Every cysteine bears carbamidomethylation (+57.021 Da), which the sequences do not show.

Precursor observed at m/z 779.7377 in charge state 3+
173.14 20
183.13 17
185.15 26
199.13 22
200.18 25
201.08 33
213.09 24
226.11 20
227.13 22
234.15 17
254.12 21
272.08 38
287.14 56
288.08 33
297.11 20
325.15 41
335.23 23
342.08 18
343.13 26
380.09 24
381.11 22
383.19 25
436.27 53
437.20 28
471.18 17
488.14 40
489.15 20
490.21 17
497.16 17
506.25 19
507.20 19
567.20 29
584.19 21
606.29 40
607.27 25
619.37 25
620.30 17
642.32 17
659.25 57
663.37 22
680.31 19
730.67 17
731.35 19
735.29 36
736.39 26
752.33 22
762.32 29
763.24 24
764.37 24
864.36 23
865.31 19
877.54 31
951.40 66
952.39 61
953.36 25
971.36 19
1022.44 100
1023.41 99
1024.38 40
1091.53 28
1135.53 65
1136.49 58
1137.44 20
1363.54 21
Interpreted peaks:
234.15 → y2 +SK
335.23 → y3 +T
436.27 → y4 +T
606.29 → y6 +GI
735.29 → y7 +E
864.36 → y8 +E
951.40 → y9 +S
1022.44 → y10 +A
1135.53 → y11 +L
201.08 → b2 +EA
272.08 → b3 +A
343.13 → b4 +A
506.25 → b5 +Y
619.37 → b6 +I
325.15 → b4-H2O
173.14 → a2
488.14 → b5-H2O or b9++
1136.49 → y11 isotope
Possible sequences:
  EAAAYIAQR[+0.9840]NLLASEEGITTSK [85%]
Modifications: citrullination on R9
Formula: C100H165N27O37
Explained intensity: 37%
Cleavages seen: 14 of 21
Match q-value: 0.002
From protein: Myomesin-1 (MYOM1, P52179)
Residues: 161-182
Precursor neutral mass: 2336.191 Da
Order taken from the database: E1-A2, A7-L11, G17-I18, S21-K22

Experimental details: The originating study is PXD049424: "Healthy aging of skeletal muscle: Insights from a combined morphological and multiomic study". Source organism: Homo sapiens. Cryosections lysed in SDS buffer with sonication, reduced (TCEP), alkylated (IAA), S-Trap trypsin digestion; nano-LC C18 120 min gradient, DIA acquisition on Orbitrap with iRT standards; MaxQuant library-based LFQ. Sample conditions: material: skeletal muscle biopsy; clinical group: healthy (no neuromuscular disorder); extract: whole tissue protein lysate, tryptic digest. The protease here was trypsin. Peptides were fragmented with HCD and the spectra were recorded on Orbitrap Fusion Lumos. Fragments were measured at unit resolution, so match them within 0.5 m/z.